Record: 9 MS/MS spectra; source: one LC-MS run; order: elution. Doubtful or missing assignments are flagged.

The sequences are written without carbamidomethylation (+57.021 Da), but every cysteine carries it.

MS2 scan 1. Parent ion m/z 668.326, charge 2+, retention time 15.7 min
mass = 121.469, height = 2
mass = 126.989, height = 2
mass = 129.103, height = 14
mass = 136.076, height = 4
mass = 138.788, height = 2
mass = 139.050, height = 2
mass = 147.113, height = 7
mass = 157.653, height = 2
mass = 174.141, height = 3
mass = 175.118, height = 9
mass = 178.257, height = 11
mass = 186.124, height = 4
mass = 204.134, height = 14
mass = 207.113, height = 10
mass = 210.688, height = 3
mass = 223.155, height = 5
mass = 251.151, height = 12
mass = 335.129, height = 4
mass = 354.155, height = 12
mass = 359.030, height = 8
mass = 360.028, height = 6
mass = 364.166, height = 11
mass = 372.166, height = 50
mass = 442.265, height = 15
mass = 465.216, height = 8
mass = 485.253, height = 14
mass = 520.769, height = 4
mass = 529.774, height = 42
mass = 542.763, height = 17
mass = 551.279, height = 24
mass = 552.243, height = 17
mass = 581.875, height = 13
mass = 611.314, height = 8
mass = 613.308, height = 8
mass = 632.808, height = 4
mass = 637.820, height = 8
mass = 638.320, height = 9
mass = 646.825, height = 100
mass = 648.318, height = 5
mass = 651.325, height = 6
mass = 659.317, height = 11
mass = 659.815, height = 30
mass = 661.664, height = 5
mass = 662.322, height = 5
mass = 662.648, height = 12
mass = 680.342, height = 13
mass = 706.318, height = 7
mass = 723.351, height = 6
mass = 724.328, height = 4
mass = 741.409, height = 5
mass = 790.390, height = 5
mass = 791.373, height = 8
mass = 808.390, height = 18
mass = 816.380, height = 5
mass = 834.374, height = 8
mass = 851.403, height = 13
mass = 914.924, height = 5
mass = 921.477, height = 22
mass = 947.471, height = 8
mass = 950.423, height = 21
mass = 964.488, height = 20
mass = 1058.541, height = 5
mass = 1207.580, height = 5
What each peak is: 129.103 y1-H2O; 136.076 imm(Y); 147.113 y1; 186.124 y2-H2O; 204.134 y2; 207.113 a2; 223.155 internal HL-CO; 251.151 internal HL; 354.155 b3-H2O; 364.166 y3; 372.166 b3; 465.216 y4; 485.253 b4; 542.763 y9-NH3^2; 551.279 y9^2; 552.243 y5; 613.308 b5; 632.808 y10^2; 659.317 precursor-H2O^2; 659.815 precursor-NH3^2; 706.318 y6-NH3; 723.351 y6; 834.374 y7-NH3; 851.403 y7; 947.471 y8-NH3; 964.488 y8
Best hit: AYHLQK(carb)STCGK
Confidence: 0.90

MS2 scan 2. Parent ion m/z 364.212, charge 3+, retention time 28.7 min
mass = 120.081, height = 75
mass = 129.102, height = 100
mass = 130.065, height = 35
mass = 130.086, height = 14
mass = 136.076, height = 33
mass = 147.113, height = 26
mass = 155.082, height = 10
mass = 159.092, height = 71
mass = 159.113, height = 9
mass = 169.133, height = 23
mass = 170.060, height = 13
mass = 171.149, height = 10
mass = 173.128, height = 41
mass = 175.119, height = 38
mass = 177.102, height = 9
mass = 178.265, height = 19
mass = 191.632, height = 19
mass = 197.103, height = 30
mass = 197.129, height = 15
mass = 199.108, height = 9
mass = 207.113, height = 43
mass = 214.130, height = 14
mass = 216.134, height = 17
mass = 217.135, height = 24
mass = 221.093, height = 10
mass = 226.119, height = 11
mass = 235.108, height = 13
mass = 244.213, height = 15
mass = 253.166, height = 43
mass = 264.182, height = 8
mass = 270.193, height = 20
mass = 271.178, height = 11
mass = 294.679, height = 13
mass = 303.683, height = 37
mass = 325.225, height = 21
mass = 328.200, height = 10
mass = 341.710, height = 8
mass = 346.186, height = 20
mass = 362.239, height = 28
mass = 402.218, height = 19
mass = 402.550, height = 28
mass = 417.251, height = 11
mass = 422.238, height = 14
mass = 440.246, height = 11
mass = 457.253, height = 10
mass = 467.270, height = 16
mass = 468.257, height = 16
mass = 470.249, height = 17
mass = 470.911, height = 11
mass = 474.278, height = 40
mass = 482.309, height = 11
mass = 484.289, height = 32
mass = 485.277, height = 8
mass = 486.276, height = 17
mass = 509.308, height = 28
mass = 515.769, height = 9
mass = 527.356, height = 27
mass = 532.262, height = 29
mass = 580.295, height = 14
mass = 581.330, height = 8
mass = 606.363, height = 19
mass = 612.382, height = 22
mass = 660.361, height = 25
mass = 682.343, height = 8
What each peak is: 120.081 imm(F); 129.102 y1-H2O; 130.086 y1-NH3; 147.113 y1; 253.166 b2-H2O; 271.178 b2; 294.679 y5-H2O^2; 303.683 y5^2; 362.239 y3; 402.218 y7-NH3^2; 467.270 b4-H2O; 485.277 b4; 509.308 y4; 606.363 y5
Best hit: K(carb)VVDPFSKK
Confidence: 0.75
Could also be: (carb)-KVVDPFSKK (confidence 0.15)

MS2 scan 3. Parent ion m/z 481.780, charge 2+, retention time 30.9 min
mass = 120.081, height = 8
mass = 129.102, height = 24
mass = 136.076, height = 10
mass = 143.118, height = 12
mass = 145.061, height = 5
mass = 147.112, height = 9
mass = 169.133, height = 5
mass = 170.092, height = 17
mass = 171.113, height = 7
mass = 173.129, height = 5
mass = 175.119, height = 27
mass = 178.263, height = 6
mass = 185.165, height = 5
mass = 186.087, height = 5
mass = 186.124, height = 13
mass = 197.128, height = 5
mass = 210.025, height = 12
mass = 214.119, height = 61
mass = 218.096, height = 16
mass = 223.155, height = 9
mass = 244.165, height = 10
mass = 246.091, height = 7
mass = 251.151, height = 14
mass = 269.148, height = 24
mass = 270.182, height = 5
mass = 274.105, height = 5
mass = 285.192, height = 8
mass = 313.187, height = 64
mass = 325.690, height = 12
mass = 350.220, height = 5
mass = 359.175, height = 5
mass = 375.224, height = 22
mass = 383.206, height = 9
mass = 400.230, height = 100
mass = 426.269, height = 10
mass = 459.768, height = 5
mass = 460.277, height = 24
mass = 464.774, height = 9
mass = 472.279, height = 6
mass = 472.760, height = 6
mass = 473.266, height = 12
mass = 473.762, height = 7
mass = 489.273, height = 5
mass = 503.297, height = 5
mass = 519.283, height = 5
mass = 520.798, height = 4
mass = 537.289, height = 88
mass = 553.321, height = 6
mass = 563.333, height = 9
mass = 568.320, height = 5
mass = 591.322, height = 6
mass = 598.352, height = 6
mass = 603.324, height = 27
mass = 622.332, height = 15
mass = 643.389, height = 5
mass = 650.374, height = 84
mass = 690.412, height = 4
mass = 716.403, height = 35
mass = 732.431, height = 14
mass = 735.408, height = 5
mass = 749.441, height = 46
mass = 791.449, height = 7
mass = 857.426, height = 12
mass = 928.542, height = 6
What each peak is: 175.119 y1; 186.124 a2; 214.119 b2; 223.155 internal LH-CO; 251.151 internal LH; 269.148 y4^2; 285.192 a3; 313.187 b3; 325.690 y5^2; 350.220 internal VLH; 375.224 y6^2; 383.206 y3-NH3; 400.230 y3; 426.269 b4; 473.266 precursor-NH3^2; 519.283 y4-H2O; 537.289 y4; 563.333 b5; 650.374 y5; 749.441 y6
Best hit: (carb)-GIVLHPQR
Confidence: 0.90

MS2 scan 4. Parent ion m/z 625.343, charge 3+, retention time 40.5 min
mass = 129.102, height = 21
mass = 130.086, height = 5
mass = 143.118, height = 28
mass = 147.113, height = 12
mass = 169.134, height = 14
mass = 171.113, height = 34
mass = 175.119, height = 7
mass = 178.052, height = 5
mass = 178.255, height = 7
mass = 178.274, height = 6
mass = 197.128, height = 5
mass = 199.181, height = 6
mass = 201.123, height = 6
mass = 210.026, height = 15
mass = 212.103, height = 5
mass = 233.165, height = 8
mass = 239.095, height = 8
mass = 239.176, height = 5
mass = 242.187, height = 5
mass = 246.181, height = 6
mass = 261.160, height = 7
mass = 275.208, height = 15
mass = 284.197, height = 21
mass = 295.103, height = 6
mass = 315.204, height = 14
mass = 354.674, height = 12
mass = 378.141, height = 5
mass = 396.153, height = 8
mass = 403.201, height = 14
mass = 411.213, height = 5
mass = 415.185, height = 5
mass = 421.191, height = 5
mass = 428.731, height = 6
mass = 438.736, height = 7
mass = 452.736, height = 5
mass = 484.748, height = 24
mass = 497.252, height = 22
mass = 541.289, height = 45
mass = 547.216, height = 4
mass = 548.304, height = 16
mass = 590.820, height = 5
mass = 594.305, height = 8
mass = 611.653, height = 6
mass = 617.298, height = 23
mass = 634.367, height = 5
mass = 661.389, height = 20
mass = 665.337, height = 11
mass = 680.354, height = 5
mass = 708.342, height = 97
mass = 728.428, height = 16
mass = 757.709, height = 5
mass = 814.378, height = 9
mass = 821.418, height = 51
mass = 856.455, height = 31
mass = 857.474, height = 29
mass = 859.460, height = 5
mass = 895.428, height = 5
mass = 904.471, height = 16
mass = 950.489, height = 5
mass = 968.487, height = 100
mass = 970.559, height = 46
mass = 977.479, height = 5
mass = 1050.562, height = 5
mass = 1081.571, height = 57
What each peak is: 129.102 y1-H2O; 130.086 y1-NH3; 147.113 y1; 201.123 y2-NH3; 315.204 y3; 354.674 b6^2; 403.201 b7^2; 415.185 internal IEGD; 452.736 b8^2; 497.252 b4; 594.305 b5; 708.342 b6; 728.428 y7; 857.474 y8; 904.471 b8; 970.559 y9
Best hit: (carb)-ARPEPNPVIEGDLKPAK
Confidence: 0.65

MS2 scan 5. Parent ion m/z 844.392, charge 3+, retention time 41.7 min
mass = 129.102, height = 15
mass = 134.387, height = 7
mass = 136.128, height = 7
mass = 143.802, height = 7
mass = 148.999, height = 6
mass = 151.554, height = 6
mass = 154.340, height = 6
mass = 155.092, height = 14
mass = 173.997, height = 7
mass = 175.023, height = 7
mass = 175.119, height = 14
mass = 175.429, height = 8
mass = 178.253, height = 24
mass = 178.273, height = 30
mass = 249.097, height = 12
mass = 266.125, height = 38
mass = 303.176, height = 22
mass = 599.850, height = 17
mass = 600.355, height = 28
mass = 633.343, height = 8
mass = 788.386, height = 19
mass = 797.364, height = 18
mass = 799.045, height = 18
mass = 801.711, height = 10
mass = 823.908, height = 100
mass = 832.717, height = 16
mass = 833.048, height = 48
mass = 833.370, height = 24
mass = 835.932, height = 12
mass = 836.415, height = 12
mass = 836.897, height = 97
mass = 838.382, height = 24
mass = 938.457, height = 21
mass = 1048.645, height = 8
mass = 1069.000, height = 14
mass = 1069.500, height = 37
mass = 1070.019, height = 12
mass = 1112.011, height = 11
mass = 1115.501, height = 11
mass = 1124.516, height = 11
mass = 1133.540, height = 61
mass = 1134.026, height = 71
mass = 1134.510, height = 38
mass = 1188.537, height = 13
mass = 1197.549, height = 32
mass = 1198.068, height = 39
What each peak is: 175.119 y1; 249.097 b2-NH3; 266.125 b2; 303.176 y2; 788.386 y12^2; 797.364 b13^2; 836.897 y13-H2O^2; 838.382 precursor-H2O^3; 938.457 y7; 1069.000 y17^2; 1124.516 y18-H2O^2; 1133.540 y18^2; 1188.537 y19-H2O^2; 1197.549 y19^2
Best hit: HQEGEIFDTEKEKYEITEQR with a sodium ion in place of a proton (+21.982 Da) (unlocalised)
Confidence: 0.40

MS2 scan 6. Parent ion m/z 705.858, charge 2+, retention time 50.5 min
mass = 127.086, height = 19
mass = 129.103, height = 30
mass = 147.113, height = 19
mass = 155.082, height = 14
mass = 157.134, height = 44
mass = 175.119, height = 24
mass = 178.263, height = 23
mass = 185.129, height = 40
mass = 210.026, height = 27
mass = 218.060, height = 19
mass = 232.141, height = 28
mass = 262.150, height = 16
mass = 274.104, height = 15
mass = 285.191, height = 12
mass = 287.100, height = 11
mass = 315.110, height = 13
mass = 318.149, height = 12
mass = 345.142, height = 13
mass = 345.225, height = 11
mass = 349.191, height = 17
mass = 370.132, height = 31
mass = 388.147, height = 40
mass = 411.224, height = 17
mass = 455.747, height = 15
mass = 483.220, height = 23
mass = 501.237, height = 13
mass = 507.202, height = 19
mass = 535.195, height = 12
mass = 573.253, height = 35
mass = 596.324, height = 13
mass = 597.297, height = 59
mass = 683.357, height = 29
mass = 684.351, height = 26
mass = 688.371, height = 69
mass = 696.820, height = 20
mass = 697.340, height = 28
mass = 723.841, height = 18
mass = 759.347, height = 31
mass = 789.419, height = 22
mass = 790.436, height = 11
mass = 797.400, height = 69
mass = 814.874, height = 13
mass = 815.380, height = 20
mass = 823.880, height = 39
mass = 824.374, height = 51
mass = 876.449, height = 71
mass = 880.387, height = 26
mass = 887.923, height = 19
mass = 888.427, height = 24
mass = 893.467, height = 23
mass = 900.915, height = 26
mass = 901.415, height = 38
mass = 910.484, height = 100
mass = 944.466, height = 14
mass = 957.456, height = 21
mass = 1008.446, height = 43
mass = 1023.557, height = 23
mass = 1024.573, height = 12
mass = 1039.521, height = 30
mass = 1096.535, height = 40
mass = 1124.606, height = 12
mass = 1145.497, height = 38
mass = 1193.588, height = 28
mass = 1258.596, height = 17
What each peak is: 175.119 y1; 232.141 y2; 274.104 internal GDT; 287.100 b3; 345.225 y3; 370.132 b4-H2O; 388.147 b4; 455.747 y8^2; 483.220 b5-H2O; 501.237 b5; 596.324 y5; 683.357 y6; 697.340 precursor-NH3^2; 797.400 y7; 815.380 b8; 893.467 y8-NH3; 910.484 y8; 1023.557 y9; 1124.606 y10
Best hit: (carb)-AGDTILNSNHIGR
Confidence: 0.80

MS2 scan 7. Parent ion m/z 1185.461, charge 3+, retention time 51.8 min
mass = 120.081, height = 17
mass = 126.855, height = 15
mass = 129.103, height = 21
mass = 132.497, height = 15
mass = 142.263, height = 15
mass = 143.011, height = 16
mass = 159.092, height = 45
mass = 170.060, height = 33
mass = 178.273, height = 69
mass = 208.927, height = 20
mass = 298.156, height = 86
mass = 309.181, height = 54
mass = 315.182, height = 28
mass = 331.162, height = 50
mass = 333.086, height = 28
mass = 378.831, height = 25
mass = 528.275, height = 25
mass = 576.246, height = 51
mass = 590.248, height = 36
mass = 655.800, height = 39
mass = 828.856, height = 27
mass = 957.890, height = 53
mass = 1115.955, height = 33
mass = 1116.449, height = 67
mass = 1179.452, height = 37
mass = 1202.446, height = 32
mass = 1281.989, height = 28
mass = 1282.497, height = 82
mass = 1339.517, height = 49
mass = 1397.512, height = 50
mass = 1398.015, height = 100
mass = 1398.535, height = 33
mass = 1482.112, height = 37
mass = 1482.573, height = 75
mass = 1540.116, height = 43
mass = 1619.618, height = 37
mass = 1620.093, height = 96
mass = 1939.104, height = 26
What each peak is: 120.081 imm(F); 159.092 imm(W); 298.156 b2-NH3; 315.182 b2; 333.086 internal CDG; 590.248 b4; 655.800 y10^2; 828.856 y13^2; 957.890 y15^2; 1115.955 y18^2; 1116.449 y18^2 M+1; 1281.989 y21^2; 1282.497 y21^2 M+1; 1339.517 y22^2; 1619.618 y27^2
Best hit: WKCDGIDDCGDNSDEESCVPRECTESEFR at M+2
Confidence: 0.75
Could also be: WKCDGIDDCGDN(deam)SDEESCVPRECTESEFR at M+1 (confidence 0.15)

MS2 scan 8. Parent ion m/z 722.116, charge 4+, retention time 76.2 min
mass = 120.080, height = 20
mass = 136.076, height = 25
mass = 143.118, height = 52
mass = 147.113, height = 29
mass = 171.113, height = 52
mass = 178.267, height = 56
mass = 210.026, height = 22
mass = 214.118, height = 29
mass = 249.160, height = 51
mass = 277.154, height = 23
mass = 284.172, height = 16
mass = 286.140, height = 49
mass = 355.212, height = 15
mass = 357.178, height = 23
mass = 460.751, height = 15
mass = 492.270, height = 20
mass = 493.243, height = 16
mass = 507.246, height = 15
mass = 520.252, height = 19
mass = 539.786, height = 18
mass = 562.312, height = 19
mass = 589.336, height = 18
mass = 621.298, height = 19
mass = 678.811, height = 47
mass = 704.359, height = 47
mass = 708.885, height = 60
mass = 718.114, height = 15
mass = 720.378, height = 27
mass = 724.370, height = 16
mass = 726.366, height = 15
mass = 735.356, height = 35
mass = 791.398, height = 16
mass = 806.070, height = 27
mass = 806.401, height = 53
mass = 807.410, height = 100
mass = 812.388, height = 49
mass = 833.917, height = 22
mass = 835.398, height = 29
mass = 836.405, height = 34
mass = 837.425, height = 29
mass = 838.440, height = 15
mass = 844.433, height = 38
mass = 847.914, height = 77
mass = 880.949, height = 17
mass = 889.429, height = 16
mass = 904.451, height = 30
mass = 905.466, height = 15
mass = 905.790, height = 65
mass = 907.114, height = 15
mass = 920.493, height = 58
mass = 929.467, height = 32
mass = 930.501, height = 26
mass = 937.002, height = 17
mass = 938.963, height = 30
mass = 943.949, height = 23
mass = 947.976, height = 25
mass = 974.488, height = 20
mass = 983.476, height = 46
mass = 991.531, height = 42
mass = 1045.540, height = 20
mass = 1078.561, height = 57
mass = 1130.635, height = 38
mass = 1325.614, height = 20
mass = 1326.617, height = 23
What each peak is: no ion series assigned
Best hit: not identified

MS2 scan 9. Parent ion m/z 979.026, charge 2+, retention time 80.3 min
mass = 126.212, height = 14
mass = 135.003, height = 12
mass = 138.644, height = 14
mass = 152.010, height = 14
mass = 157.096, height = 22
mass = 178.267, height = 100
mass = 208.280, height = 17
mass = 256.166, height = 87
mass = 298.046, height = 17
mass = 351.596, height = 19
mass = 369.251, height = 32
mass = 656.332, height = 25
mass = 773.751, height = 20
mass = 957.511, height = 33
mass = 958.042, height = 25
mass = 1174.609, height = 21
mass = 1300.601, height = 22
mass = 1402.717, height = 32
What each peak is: 157.096 b1; 256.166 b2; 369.251 b3; 1174.609 y11; 1402.717 y13
Best hit: (carb)-LVLWDINKNGIEETAAK
Confidence: 0.35

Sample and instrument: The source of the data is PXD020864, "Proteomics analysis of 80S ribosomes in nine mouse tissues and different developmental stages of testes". This sample is of Mus musculus origin. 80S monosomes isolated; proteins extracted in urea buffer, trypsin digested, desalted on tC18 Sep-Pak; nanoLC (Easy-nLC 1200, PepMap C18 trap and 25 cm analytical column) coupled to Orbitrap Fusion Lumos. The sample: material: kidney; time: adult; extract: 80S ribosome (monosome) proteins. The proteins underwent trypsin digestion. Instrument: Orbitrap Fusion Lumos; fragmentation: HCD.